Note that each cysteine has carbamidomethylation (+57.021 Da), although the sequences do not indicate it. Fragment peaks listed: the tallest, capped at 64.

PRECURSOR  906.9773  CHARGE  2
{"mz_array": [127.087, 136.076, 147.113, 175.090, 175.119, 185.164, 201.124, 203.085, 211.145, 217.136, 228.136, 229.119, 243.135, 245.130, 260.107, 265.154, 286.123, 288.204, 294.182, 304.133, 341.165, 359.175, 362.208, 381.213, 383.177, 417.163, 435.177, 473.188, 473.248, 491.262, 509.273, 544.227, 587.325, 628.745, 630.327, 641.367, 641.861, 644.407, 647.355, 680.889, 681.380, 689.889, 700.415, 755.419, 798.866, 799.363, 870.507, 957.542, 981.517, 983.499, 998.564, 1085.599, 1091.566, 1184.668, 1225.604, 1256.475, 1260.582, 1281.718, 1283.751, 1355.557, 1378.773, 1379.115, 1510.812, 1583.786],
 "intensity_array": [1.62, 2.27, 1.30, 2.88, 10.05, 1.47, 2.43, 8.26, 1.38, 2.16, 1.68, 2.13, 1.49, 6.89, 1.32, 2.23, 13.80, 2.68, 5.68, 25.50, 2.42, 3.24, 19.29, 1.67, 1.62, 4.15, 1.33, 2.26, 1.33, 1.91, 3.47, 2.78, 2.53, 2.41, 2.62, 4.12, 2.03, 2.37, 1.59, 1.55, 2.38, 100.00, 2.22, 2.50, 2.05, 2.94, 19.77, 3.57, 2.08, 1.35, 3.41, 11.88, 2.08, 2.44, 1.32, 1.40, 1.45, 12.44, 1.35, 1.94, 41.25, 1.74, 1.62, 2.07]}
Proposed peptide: AMTMPPVSQPEGSIVLR
Match probability: 99%
Bonds covered: 11 of 16
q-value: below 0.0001
Measured neutral mass: 1811.940 Da
Order not shown by the fragments: A1-M2, P10-E11, G12-V15
Explained peaks:
175.090 → a2
175.119 → y1
201.124 → internal SI
203.085 → b2
286.123 → b3-H2O
288.204 → y2
294.182 → internal PPV
304.133 → b3
381.213 → internal PPVS
417.163 → b4-H2O
435.177 → b4
509.273 → internal PPVSQ
641.367 → y12++
644.407 → y6
680.889 → y13-H2O++
681.380 → y13-NH3++
689.889 → y13++
870.507 → y8
998.564 → y9
1085.599 → y10
1184.668 → y11
1281.718 → y12
1378.773 → y13

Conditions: Sample source (organism): Mus musculus. Sample details: material: brain tryptic digest; dose: 100 ng peptide injected. The enzyme used for digestion was trypsin. The measurements used Q Exactive as the mass spectrometer and HCD for fragmentation.